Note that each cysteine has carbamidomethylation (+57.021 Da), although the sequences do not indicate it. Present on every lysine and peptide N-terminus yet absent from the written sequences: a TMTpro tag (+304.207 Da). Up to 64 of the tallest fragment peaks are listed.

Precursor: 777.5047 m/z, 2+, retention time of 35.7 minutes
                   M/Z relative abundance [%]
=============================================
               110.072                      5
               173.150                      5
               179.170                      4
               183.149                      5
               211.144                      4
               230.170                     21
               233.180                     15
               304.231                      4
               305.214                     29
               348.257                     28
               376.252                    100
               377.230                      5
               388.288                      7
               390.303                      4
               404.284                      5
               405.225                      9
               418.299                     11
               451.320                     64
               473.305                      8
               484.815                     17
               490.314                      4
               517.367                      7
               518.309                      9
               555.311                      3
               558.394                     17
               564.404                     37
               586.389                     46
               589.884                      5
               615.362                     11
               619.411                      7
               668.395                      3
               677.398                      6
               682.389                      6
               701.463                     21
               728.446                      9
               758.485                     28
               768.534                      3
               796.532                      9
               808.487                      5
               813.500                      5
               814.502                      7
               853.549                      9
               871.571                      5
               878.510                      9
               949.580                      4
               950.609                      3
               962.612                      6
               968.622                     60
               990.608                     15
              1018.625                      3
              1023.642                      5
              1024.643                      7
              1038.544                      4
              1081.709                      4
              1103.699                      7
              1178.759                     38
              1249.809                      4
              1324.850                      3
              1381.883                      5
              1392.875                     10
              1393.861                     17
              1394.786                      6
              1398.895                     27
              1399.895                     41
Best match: APLPLGHIK, 0.99
Modifications: only the fixed ones
Molecular formula: C61[13C]14H126N14[15N]4O16
Theoretical neutral mass: 1552.9950 Da
Matched intensity: 67%
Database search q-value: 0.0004
Protein: Leukotriene A-4 hydrolase (LTA4H, P09960)
Protein positions: 511-519
Species: Homo sapiens
Stretches of unproven order: none
Peak annotations:
  376.252 b1
  451.320 y1
  968.622 y6
  586.389 b3
  1178.759 y8
  564.404 y2
  305.214 whole tag
  348.257 a1
  758.485 y4
  701.463 y3
  558.394 a3
  484.815 y6 2+
  990.608 b7
  615.362 int. PLPLGH
  853.549 b6
  796.532 b5
  405.225 int. PLGH
  518.309 int. PLGHI
  473.305 b2
  1103.699 b8
  962.612 a7
  110.072 imm(H)
  871.571 y5
  183.149 int. PL-CO
  589.884 y8 2+
  1081.709 y7
  211.144 int. PL
  768.534 a5

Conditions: The sample analysed here came from Homo sapiens. Sample details: material: cells; health: childhood B cell precursor acute lymphoblastic leukemia; extract: soluble protein after heat treatment; fraction: 56. The enzyme used for digestion was trypsin. Precursors were fragmented using HCD; instrument: Q Exactive HF.